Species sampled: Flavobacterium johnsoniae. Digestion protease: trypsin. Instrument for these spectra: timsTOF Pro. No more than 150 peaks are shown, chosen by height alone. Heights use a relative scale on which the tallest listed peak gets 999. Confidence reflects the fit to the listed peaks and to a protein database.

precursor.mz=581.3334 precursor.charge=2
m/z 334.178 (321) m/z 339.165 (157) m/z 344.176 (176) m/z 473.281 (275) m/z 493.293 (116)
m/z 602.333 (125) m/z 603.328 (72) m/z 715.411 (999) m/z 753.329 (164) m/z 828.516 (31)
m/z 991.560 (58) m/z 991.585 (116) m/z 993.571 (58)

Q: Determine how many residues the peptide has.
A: Length: 10 residues.

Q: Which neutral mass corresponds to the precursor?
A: Evaluating 2 × (m/z − 1.00728) gives 1160.652 Da.

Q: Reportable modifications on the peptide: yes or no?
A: No, nothing to report.

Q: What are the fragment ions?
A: 334.178 [b3] | 473.281 [y4] | 602.333 [y5] | 715.411 [y6] | 991.560 [y8]

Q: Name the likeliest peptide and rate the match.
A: GIYLLELNAR
Posterior probability: 99%

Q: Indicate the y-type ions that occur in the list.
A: y4, y5, y6 and y8.

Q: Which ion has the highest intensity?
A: The ion y6 accounts for m/z 715.411: the last 6 residues (LELNAR), charge 1+.